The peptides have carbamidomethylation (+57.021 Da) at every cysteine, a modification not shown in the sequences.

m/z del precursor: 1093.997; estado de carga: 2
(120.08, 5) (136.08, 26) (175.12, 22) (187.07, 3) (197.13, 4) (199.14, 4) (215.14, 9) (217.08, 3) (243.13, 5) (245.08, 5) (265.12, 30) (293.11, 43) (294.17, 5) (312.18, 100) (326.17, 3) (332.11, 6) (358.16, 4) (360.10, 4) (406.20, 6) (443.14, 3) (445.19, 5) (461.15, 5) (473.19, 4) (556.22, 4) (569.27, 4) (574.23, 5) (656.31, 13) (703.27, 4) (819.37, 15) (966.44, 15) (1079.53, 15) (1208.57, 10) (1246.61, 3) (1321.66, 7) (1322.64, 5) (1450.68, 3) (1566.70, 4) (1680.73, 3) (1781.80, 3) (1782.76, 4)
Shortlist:
1. YELTDDELELFYSAADHR, high
Calculated monoisotopic mass: 2185.9804 Da
Intensity explained: 90%
Protein's organism: Proteus mirabilis
Precursor neutral mass: 2185.979 Da
Stretches of unproven order: Y1-E2, T4-D6, A14-D16
What each peak is: {"120.08": "imm. F", "136.08": "imm. Y", "175.12": "y1", "187.07": "int AD", "197.13": "int LT-H2O", "215.14": "int LT", "217.08": "int TD", "243.13": "int EL", "245.08": "int DE", "265.12": "a2", "293.11": "b2", "294.17": "y2-H2O", "312.18": "y2", "332.11": "int TDD", "358.16": "int DEL", "360.10": "int DDE", "406.20": "b3", "445.19": "int LTDD", "461.15": "int TDDE", "473.19": "int DDEL", "569.27": "y5", "656.31": "y6", "819.37": "y7", "966.44": "y8", "1079.53": "y9", "1208.57": "y10", "1321.66": "y11", "1450.68": "y12", "1781.80": "y15"}

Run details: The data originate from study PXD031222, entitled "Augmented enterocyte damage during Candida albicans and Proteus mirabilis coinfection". Species in the dataset: Candida albicans and Proteus mirabilis HI4320. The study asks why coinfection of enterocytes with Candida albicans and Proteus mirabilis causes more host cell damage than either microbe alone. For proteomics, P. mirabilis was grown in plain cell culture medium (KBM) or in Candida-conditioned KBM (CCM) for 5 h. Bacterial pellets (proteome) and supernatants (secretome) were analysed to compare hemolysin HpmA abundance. Sample conditions: strain: HI4320; medium: KBM cell culture medium; treatment: none (unconditioned medium); time: 5 h. Digested with trypsin. Acquisition instrument: Q Exactive HF.